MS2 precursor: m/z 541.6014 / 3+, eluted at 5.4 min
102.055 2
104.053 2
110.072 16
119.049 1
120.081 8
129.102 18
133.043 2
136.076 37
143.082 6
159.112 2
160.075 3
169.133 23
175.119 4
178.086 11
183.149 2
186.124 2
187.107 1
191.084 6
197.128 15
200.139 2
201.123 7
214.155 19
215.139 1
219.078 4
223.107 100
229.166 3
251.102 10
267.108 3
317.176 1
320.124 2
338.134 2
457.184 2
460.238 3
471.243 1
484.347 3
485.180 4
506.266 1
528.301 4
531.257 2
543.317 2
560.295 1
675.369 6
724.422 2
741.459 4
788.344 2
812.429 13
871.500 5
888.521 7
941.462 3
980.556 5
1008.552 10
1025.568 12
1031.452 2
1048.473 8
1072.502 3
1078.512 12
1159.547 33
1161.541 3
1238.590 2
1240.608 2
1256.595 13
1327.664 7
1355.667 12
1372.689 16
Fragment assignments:
y2 +PV-(amid): 214.155
y4(2+) +GK: 200.139
y7 +FRW: 888.521
y8 +H: 1025.568
y11 +SME: 1372.689
b2 +SY: 251.102
b3 +S: 338.134
y6-NH3: 724.422
y7-NH3: 871.500
y8-NH3: 1008.552
y11-NH3: 1355.667
b3-H2O: 320.124
a2: 223.107
int(GK): 186.124
int(SM-CO): 191.084
int(SM): 219.078
int(EH): 267.108
int(SMEH): 485.180
int(RWGK): 528.301
immonium E: 102.055
immonium M: 104.053
immonium H: 110.072
immonium F: 120.081
immonium Y: 136.076
Interpretation: SYSMEHFRWGKPV-(amid) (prob. 99%)
Elemental formula: C75H107N21O18S
Theoretical neutral mass: 1621.7824 Da
Explained intensity: 55%
Backbone bonds with an ion: 6 of 12
Protein: Pro-opiomelanocortin (Pomc, P01193)
Position in protein: 124-136
Taxon: Mus musculus
Observed mass: 1621.782 Da

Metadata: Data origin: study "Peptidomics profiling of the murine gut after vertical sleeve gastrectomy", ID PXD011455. Taxonomy: Mus musculus. The study asks whether raised plasma GLP-1 and PYY after bariatric surgery come from changes in gut hormone production. Peptides were profiled in stomach, intestinal regions and pancreas of mice after vertical sleeve gastrectomy or sham surgery. Recorded for this sample: extract: 80% acetonitrile supernatant, HLB solid phase extraction, reduced and alkylated peptides. Which protease was used? None; the peptides were measured undigested. Instrument of acquisition: Q Exactive.